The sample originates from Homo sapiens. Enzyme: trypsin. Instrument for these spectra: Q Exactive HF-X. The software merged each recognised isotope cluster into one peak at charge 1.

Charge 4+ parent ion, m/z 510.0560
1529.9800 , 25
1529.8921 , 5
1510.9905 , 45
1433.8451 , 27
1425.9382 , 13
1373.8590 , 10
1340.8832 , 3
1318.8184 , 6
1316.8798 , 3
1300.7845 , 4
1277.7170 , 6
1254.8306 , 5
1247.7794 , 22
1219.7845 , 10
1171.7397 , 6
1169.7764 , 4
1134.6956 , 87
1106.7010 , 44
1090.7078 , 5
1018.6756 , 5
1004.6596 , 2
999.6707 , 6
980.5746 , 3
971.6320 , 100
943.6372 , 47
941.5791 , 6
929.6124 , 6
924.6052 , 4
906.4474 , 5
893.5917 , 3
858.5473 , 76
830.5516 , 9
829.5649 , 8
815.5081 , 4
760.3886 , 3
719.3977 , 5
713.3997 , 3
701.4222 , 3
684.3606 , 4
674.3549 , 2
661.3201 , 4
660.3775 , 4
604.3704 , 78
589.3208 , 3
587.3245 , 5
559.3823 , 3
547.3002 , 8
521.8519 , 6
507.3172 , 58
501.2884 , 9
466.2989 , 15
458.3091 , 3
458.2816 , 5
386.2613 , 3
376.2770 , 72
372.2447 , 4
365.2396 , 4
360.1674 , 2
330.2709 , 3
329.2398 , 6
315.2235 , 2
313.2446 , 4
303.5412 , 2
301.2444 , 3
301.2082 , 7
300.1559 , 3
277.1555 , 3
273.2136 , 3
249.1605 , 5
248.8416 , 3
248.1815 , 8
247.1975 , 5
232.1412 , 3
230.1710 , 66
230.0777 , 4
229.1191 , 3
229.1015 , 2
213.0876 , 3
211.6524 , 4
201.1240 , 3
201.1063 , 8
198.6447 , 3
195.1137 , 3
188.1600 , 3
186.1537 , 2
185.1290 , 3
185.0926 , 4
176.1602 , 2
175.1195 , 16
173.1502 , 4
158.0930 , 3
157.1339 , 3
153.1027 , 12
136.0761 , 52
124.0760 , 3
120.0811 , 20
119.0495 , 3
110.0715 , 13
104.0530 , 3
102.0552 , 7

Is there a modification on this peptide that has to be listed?
Yes, list a TMT 6/10/11-plex tag on the N-terminus, a TMT 6/10/11-plex tag on K4 and a TMT 6/10/11-plex tag on K12.

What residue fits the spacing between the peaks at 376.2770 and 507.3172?
The gap amounts to 131.0402; the matching residue is methionine (M) at residue mass 131.0405.

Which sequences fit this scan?
1. (+229.16)-AAEK(+229.16)LYLADPMK(+229.16) (99%)

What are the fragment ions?
- y1, 376.2770
- y2, 507.3172
- y3, 604.3704
- y4, 719.3977
- b1, 301.2082
- b2, 372.2447
- b3, 501.2884
- b4, 858.5473
- b5, 971.6320
- b6, 1134.6956
- b7, 1247.7794
- b8, 1318.8184
- b9, 1433.8451
- a1, 273.2136
- a4, 830.5516
- a5, 943.6372
- a6, 1106.7010
- a7, 1219.7845
- internal LA-CO, 157.1339
- internal DP-CO, 185.0926
- internal LA, 185.1290
- internal PM-CO, 201.1063
- internal DP, 213.0876
- internal PM, 229.1015
- internal LY-CO, 249.1605
- internal LY, 277.1555
- internal LAD, 300.1559
- imm E, 102.0552
- imm M, 104.0530
- imm Y, 136.0761
- intact tag, 230.1710